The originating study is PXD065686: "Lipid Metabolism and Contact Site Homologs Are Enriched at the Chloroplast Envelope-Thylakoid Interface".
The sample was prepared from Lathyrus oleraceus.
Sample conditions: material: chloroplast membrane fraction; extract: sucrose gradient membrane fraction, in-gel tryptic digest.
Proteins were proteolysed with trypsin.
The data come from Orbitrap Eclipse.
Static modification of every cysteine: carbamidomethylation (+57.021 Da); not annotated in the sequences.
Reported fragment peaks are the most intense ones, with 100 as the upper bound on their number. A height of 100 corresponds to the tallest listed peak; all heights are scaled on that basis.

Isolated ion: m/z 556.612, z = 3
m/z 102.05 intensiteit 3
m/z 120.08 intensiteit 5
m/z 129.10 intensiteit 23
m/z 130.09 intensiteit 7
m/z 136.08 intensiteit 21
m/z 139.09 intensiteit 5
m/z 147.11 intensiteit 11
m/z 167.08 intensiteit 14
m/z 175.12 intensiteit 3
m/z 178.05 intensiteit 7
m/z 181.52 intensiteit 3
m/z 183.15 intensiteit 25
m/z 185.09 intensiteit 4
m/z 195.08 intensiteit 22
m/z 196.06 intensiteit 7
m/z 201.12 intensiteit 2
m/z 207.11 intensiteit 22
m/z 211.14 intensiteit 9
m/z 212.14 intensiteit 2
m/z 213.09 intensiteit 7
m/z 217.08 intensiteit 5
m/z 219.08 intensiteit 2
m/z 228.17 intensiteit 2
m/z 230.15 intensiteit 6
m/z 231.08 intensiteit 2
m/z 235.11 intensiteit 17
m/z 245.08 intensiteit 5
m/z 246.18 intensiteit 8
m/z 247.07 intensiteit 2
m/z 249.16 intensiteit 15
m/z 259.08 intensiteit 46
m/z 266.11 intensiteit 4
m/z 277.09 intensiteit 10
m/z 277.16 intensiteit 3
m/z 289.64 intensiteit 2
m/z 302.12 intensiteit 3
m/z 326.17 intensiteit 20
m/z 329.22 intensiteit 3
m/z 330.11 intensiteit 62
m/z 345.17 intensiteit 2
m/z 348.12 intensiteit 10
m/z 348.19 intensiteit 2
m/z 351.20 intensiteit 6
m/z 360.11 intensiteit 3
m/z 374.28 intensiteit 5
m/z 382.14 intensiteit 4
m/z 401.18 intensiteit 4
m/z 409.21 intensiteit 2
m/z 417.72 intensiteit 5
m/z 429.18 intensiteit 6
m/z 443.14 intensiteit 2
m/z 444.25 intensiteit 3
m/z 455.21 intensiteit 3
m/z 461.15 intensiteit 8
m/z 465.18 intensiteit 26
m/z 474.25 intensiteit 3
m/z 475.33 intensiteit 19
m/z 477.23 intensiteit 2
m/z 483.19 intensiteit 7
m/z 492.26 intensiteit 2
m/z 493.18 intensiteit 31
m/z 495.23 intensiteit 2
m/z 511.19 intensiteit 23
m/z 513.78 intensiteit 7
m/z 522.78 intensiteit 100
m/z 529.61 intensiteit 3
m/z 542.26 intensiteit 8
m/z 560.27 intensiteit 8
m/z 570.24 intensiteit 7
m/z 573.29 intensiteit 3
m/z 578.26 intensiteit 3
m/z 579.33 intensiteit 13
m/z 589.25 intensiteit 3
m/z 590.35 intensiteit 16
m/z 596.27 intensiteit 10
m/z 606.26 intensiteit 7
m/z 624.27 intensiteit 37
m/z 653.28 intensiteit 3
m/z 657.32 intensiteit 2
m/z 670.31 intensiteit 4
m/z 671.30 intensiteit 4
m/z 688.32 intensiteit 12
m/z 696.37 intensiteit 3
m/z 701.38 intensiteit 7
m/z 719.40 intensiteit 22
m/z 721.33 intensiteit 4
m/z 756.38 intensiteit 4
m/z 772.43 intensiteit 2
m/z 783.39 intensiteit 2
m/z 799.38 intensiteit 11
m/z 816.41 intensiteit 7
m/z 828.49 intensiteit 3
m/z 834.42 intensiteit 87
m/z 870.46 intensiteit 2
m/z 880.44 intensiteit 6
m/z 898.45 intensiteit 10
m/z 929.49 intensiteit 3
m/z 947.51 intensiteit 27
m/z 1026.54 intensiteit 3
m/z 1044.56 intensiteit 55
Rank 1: EM[Oxidation]AYIPLDEDTKVK
Confidence: 99%
Intensity explained: 80%; Bonds covered: 12 of 13; Observed mass: 1666.814 Da
Assigned peaks: 102.05 -> a(1), 129.10 -> y(1)-H2O, 130.09 -> y(1)-NH3, 136.08 -> imm. Y, 147.11 -> y(1), 183.15 -> internal IP-CO, 207.11 -> internal AY-CO, 211.14 -> internal IP, 213.09 -> b(2)-CH4SO, 217.08 -> internal DT, 219.08 -> internal M[Oxidation]A, 228.17 -> y(2)-H2O, 230.15 -> internal TK, 235.11 -> internal AY, 245.08 -> internal DE, 246.18 -> y(2), 249.16 -> internal YI-CO, 259.08 -> b(2)-H2O, 277.09 -> b(2), 277.16 -> internal YI, 326.17 -> internal PLD, 329.22 -> internal TKV, 330.11 -> b(3)-H2O, 345.17 -> internal DTK, 348.12 -> b(3), 348.19 -> internal AYI, 351.20 -> y(6)-H2O^2, 360.11 -> internal DED, 374.28 -> y(3), 382.14 -> internal M[Oxidation]AY, 417.72 -> y(7)^2, 444.25 -> internal DTKV, 455.21 -> internal PLDE, 461.15 -> internal DEDT, 474.25 -> y(8)^2, 475.33 -> y(4), 483.19 -> a(4), 493.18 -> b(4)-H2O, 495.23 -> internal M[Oxidation]AYI, 511.19 -> b(4), 513.78 -> y(9)-H2O^2, 522.78 -> y(9)^2, 560.27 -> b(5)-CH4SO, 570.24 -> internal PLDED, 579.33 -> y(10)^2, 590.35 -> y(5), 596.27 -> a(5), 606.26 -> b(5)-H2O, 624.27 -> b(5), 657.32 -> b(6)-CH4SO, 696.37 -> y(12)^2, 701.38 -> y(6)-H2O, 719.40 -> y(6), 721.33 -> b(6), 834.42 -> p^2, 929.49 -> y(8)-H2O, 947.51 -> y(8), 1026.54 -> y(9)-H2O, 1044.56 -> y(9)